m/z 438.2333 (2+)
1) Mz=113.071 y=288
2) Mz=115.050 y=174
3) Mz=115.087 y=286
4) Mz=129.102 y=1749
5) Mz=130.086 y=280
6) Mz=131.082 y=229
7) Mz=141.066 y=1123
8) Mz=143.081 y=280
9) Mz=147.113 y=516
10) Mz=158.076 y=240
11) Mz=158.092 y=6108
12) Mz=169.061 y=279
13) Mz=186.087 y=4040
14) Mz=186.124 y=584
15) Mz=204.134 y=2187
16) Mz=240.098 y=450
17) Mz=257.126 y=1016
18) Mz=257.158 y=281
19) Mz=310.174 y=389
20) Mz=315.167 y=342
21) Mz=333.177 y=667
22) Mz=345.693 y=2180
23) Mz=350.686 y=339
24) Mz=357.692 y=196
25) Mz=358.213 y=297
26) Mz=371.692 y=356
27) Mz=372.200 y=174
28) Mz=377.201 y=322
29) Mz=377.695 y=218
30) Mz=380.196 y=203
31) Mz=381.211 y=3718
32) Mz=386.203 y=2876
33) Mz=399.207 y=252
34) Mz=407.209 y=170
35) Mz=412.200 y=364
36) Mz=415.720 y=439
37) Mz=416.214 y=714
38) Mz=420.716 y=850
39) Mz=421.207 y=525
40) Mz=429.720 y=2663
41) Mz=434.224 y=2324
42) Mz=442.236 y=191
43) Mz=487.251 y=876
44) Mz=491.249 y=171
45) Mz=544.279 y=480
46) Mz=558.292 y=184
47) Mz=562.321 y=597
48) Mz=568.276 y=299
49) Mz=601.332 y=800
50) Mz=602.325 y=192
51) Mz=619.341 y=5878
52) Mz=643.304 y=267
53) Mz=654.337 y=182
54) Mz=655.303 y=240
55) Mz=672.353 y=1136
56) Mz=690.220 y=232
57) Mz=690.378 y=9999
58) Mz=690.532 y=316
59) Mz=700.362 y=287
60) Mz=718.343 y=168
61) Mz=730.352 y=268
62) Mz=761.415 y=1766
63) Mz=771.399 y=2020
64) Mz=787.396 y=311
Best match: NAAGKTEGK - 0.99
Chemical formula: C35H62N12O14 | Calculated mass: 874.4508 Da | Error: +1.4 ppm | Explained intensity: 74% | Cleavages seen: 8 of 8 | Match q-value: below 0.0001 | Protein: DNA topoisomerase (Amuc_0898, B2UQJ6) | Position in protein: 833-841 | Protein's organism: Akkermansia muciniphila | Stretches of unproven order: none
Assignments: 147.113 y1 | 204.134 y2 | 333.177 y3 | 434.224 y4 | 562.321 y5 | 619.341 y6 | 310.174 y6++ | 690.378 y7 | 345.693 y7++ | 761.415 y8 | 381.211 y8++ | 186.087 b2 | 257.126 b3 | 442.236 b5 | 129.102 y1-H2O | 130.086 y1-NH3 | 186.124 y2-H2O | 315.167 y3-H2O | 416.214 y4-H2O | 601.332 y6-H2O | 169.061 b2-NH3 | 240.098 b3-NH3 | 655.303 b7-NH3 | 158.092 a2 | 429.720 parent-NH3++ | 115.087 internal-AA-CO | 143.081 internal-AA

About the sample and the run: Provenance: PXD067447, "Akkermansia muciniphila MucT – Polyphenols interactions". The sample material stems from Akkermansia muciniphila ATCC BAA-835. Conditions of this sample: strain: MucT (ATCC BAA-835); material: cells; medium: basal medium; treatment: vehicle control; time: 12 h. Protein cleavage by trypsin. Data were collected with HCD fragmentation on Orbitrap Exploris 480.